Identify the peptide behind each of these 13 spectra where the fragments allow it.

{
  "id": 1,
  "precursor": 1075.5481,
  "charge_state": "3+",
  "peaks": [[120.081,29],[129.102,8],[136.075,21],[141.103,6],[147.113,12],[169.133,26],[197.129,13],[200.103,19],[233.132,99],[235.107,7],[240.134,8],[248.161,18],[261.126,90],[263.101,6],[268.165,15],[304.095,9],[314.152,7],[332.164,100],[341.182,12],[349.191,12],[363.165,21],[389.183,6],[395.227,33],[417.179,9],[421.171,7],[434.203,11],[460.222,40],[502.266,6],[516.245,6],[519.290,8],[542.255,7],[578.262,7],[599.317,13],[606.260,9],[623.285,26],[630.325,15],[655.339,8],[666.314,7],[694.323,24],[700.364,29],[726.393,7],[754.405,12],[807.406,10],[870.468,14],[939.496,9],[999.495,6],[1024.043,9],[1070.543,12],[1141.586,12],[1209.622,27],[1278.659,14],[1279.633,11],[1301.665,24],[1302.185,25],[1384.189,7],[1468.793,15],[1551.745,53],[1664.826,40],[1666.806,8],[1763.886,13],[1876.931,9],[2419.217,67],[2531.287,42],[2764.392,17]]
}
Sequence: M(+15.99)IAQYAIGGQEGLLVLGTDHAAEAVTGFFTK (prob. 99%)
Marked peaks:
mz,ion
332.164,b3
233.132,a2
261.126,b2
1551.745,y15
2531.287,y25
460.222,b4
1664.826,y16
395.227,y3
700.364,y6
120.081,immonium F
1209.622,y24^2+
623.285,b5
1301.665,y26^2+
694.323,b6
136.075,immonium Y
363.165,internal-AQY
200.103,internal-AQ
248.161,y2
630.325,b6-CH4SO
268.165,b3-CH4SO
870.468,y8
1278.659,y12
197.129,b2-CH4SO
599.317,y5
1763.886,y17
1141.586,y11
1070.543,y10
147.113,y1
434.203,internal-AQYA
807.406,b7
606.260,b5-NH3
1024.043,y20^2+
129.102,y1-H2O
235.107,internal-YA
314.152,b3-H2O

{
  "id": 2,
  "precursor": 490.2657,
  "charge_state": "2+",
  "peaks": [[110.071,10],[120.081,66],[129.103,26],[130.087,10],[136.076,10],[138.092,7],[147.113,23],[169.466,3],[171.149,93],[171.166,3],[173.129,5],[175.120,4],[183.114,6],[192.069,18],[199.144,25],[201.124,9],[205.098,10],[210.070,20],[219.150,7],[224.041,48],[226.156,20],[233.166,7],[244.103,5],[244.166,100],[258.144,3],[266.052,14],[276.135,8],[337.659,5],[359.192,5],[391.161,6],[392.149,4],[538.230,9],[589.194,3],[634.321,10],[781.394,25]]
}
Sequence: VVFGAFDPK (prob. 99%)
Marked peaks:
mz,ion
244.166,y2
171.149,a2
120.081,immonium F
129.103,y1-H2O
781.394,y7
199.144,b2
147.113,y1
226.156,y2-H2O
205.098,internal-FG
130.087,y1-NH3
634.321,y6
276.135,internal-FGA
391.161,internal-GAFD
359.192,y3

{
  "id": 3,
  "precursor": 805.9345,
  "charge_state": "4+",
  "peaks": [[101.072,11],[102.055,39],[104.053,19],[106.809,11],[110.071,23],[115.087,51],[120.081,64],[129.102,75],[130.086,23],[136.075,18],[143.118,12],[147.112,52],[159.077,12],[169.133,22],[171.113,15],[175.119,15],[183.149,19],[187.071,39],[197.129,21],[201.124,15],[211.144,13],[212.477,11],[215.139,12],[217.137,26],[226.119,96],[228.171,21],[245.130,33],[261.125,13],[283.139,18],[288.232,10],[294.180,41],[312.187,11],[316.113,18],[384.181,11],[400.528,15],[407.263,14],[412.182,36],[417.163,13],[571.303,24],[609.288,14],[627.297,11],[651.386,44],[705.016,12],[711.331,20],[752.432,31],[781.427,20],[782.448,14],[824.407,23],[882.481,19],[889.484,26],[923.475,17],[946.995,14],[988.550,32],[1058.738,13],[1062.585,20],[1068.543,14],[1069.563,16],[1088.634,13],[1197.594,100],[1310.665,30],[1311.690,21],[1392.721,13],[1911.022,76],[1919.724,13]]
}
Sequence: VKVEDPLTGEELPQGEIGEIVVHTPFLFK (prob. 90%)
Marked peaks:
mz,ion
1197.594,b11
226.119,internal-PQ
1911.022,y17
129.102,y1-H2O
120.081,immonium F
147.112,y1
651.386,y5
294.180,y2
187.071,internal-GE
102.055,immonium E
412.182,internal-PQGE
988.550,y8
752.432,y6
1310.665,b12
889.484,y7
571.303,b5
130.086,y1-NH3
110.071,immonium H
197.129,internal-LT-H2O
228.171,b2
781.427,b7
882.481,b8
316.113,internal-GEE
283.139,internal-PQG
171.113,internal-IG
407.263,y3
1068.543,b10
946.995,y17-H2O^2+
211.144,b2-NH3
215.139,internal-LT
143.118,internal-IG-CO
159.077,internal-TG
101.072,immonium Q
312.187,internal-PLT
627.297,internal-PLTGEE

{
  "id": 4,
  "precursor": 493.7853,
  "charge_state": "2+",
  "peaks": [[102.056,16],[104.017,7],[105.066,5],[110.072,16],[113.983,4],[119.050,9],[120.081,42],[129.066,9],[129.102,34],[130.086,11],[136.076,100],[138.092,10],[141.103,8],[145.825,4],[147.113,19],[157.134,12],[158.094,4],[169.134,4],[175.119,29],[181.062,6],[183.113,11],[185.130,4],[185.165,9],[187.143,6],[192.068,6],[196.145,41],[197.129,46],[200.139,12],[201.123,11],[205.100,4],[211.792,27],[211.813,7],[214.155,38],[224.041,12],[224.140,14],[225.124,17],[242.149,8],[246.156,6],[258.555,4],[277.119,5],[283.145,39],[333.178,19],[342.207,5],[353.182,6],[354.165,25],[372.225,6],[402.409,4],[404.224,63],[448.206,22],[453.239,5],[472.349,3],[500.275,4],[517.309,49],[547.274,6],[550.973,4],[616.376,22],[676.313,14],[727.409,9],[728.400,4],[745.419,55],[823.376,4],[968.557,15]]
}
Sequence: QIEVIGTAR (prob. 99%)
Marked peaks:
mz,ion
404.224,y4
745.419,y7
517.309,y5
214.155,a2
175.119,y1
354.165,b3-NH3
616.376,y6
225.124,b2-NH3
102.056,immonium E
224.140,b2-H2O
727.409,y7-H2O
242.149,b2
353.182,b3-H2O
246.156,y2
158.094,y1-NH3
728.400,y7-NH3

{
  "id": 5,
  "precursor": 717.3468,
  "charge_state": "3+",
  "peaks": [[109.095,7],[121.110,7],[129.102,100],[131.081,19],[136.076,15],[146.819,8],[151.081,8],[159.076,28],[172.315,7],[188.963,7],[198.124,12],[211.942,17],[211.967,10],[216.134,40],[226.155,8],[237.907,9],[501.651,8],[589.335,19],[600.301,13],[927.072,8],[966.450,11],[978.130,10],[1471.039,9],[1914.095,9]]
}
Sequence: SASKPEPKEETSYPASAAGDK (prob. 60%) / another sequence or form (prob. 40%)
Marked peaks:
mz,ion
129.102,y1-H2O
159.076,b2
131.081,a2
136.076,immonium Y
600.301,b6
966.450,y10
151.081,y3-H2O^2+

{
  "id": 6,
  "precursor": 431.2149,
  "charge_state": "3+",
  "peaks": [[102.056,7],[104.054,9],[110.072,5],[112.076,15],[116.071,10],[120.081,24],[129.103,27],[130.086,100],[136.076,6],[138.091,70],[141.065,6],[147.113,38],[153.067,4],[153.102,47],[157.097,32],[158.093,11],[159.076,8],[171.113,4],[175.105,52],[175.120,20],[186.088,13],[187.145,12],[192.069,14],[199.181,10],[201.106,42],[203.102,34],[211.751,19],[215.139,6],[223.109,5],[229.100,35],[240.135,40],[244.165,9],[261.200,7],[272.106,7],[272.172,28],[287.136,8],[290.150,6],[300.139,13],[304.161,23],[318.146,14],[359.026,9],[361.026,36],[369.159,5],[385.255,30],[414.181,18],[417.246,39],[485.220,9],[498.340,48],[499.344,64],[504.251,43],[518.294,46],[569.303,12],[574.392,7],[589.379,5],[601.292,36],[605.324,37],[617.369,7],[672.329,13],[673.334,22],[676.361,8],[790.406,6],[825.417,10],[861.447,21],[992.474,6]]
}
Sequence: TTPMANASTIER (prob. 99%)
Marked peaks:
mz,ion
175.105,a2
518.294,y4
417.246,y3
605.324,y5
203.102,b2
304.161,y2
861.447,y8
175.120,y1
414.181,internal-PMAN
300.139,internal-PMA
158.093,y1-NH3
485.220,internal-PMANA
104.054,immonium M
287.136,y2-NH3
676.361,y6
102.056,immonium E
992.474,y9
790.406,y7

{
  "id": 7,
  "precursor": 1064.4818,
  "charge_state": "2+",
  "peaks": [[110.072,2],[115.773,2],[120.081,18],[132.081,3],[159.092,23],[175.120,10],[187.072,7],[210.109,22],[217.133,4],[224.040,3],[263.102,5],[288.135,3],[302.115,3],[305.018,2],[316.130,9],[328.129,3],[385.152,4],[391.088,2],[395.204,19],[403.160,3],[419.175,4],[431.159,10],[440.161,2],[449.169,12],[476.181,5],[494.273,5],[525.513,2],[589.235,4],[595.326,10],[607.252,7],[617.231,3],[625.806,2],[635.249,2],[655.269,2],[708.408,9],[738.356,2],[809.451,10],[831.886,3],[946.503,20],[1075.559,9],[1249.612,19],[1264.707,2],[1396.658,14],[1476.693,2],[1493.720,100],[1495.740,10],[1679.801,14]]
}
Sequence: EGFDWPFC[+71.0371]EHTLTVGYR (prob. 90%)
Marked peaks:
mz,ion
1493.720,y12
159.092,immonium W
946.503,y8
1249.612,y10
395.204,y3
120.081,immonium F
1396.658,y11
1679.801,y13
449.169,b4
809.451,y7
595.326,y5
431.159,b4-H2O
175.120,y1
1075.559,y9
316.130,b3-H2O
708.408,y6
187.072,b2
607.252,a5
494.273,y4
263.102,internal-FD
419.175,internal-PFC[+71.0371]
302.115,internal-DW
831.886,y13-NH3^2+
617.231,b5-H2O
738.356,y12-H2O^2+
635.249,b5
1476.693,y12-NH3
110.072,immonium H

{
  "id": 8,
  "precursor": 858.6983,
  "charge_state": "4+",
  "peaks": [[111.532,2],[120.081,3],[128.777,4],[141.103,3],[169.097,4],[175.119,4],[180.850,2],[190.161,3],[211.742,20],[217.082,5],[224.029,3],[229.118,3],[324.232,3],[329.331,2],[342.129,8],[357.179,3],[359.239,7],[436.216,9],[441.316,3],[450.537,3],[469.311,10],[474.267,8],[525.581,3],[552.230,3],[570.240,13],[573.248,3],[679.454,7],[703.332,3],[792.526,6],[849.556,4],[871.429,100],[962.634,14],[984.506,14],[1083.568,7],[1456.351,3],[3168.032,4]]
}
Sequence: KLNIPIIGIVDTNC[+71.0371]DPDEIDVVIPANDDAIR (prob. 90%)
Marked peaks:
mz,ion
871.429,y8
984.506,y9
962.634,b9
570.240,internal-PDEID
469.311,b4
436.216,y8^2+
342.129,internal-PDE
474.267,y4
1083.568,y10
679.454,b6
359.239,y3
792.526,b7
217.082,internal-DT
169.097,internal-PA
849.556,b8
175.119,y1
703.332,y6
141.103,internal-PA-CO
229.118,internal-ID
441.316,a4

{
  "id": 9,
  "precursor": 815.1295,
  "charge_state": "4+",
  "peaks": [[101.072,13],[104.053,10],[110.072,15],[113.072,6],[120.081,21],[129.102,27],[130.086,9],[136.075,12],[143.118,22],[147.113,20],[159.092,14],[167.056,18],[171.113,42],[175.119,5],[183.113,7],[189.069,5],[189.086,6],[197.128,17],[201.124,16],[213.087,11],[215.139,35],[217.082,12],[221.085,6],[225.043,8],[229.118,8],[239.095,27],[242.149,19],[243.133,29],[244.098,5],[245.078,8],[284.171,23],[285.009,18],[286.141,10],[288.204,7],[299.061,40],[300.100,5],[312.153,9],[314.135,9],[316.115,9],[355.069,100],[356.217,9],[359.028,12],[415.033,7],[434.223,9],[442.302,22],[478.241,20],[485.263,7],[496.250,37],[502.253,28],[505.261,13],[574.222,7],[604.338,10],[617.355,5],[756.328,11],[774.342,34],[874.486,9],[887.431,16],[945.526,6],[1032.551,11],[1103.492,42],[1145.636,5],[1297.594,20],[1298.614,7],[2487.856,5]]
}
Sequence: SGEHYTVLTDIQGMEDALGDMDFKVAGTEK (prob. 90%)
Marked peaks:
mz,ion
1103.492,b10
774.342,b7
129.102,y1-H2O
120.081,immonium F
147.113,y1
1297.594,y12
242.149,internal-ALG
887.431,b8
110.072,immonium H
505.261,y5
101.072,immonium Q
136.075,immonium Y
756.328,b7-H2O
604.338,y6
104.053,immonium M
286.141,internal-LGD
434.223,y4
316.115,internal-EDA
130.086,y1-NH3
574.222,b5

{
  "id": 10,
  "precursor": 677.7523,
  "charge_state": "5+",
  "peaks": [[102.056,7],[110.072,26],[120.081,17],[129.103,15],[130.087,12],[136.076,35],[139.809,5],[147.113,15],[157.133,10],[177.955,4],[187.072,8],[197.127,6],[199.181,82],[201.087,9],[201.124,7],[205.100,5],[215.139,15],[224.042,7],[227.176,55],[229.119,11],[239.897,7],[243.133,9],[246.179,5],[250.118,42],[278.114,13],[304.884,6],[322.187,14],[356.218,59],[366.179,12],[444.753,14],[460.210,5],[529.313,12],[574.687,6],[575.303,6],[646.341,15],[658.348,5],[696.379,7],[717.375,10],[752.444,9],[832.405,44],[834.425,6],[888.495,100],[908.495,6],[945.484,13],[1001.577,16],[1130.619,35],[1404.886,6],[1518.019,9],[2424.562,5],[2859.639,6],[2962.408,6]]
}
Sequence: LDHVVQVHEEQTQNDKLEALIIDAAEEAVK (prob. 90%)
Marked peaks:
mz,ion
832.405,y8
110.072,immonium H
646.341,y6
129.103,y1-H2O
147.113,y1
945.484,y9
366.179,b3
130.087,y1-NH3
229.119,b2
717.375,y7
102.056,immonium E
201.124,a2
575.303,y5
246.179,y2

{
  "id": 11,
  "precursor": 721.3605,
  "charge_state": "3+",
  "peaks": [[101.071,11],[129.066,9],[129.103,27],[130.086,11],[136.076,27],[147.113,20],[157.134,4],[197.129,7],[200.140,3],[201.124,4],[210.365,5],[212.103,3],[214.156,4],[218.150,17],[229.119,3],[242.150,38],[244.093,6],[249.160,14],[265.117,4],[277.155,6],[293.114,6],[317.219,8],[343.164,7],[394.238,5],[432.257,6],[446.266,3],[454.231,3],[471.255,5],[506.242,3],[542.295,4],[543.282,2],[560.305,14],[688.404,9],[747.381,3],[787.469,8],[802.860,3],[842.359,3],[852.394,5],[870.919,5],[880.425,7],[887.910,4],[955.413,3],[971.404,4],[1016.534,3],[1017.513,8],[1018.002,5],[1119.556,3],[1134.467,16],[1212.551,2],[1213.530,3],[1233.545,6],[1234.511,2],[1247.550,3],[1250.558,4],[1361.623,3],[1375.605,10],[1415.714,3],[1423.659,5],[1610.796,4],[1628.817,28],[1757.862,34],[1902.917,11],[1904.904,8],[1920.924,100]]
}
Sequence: GAIYEGRPNGMNDVKNEVAK (prob. 99%)
Marked peaks:
mz,ion
1920.924,y17
242.150,b3
1757.862,y16
1628.817,y15
136.076,immonium Y
129.103,y1-H2O
147.113,y1
218.150,y2
249.160,internal-IY-CO
560.305,y5
101.071,a2
130.086,y1-NH3
1902.917,y17-H2O
1375.605,b13
688.404,y6
129.066,b2
317.219,y3
787.469,y7
1017.513,y18^2+
343.164,internal-NEV
244.093,internal-NE
293.114,internal-YE
277.155,internal-IY
471.255,internal-VKNE
870.919,y16-NH3^2+
394.238,y7^2+
1610.796,y15-H2O
542.295,y5-H2O
214.156,a3
201.124,y2-NH3
265.117,internal-YE-CO
446.266,y4
200.140,y2-H2O
229.119,internal-EV
212.103,internal-PN
747.381,b7
1016.534,y9
543.282,y5-NH3

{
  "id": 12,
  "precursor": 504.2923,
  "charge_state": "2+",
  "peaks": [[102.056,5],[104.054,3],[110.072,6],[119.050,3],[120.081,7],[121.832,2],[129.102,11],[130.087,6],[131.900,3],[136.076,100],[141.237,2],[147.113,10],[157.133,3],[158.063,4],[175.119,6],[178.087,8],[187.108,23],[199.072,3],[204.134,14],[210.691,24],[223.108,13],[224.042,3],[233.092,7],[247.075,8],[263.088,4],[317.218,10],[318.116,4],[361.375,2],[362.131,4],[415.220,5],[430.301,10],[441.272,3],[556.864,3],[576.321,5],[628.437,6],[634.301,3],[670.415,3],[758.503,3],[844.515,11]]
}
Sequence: YSEVVLIGK (prob. 99%)
Marked peaks:
mz,ion
136.076,immonium Y
187.108,y2-NH3
204.134,y2
223.108,a2
129.102,y1-H2O
844.515,y8
147.113,y1
430.301,y4
317.218,y3
233.092,b2-H2O
628.437,y6
130.087,y1-NH3
102.056,immonium E
415.220,internal-SEVV
362.131,b3-H2O
441.272,internal-EVVL

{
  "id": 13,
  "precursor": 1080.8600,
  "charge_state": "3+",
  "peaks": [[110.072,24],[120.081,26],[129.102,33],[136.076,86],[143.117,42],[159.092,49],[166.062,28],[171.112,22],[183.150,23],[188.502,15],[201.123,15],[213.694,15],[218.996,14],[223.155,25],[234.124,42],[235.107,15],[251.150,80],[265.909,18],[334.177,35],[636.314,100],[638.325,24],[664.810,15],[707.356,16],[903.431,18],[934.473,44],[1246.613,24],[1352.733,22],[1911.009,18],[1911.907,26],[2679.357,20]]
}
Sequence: GIYISENLEYGIIGWNDGGPSAVQAPFGGMK (prob. 60%) / another sequence or form (prob. 40%)
Marked peaks:
mz,ion
636.314,y6
136.076,immonium Y
159.092,immonium W
934.473,y9
143.117,a2
334.177,b3
129.102,y1-H2O
120.081,immonium F
1246.613,y13
171.112,b2
707.356,y7
201.123,internal-IS

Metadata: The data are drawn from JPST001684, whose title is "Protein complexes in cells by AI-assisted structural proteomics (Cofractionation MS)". The sample is from Bacillus subtilis subsp. subtilis str. 168. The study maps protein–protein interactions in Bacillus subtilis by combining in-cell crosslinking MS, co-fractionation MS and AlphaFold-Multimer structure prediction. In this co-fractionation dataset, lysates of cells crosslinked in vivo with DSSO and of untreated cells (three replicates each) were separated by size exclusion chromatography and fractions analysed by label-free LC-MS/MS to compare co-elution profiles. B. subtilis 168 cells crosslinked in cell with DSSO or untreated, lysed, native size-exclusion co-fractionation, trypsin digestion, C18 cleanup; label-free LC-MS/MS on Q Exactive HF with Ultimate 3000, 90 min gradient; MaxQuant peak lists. The peptides come from proteins digested with trypsin.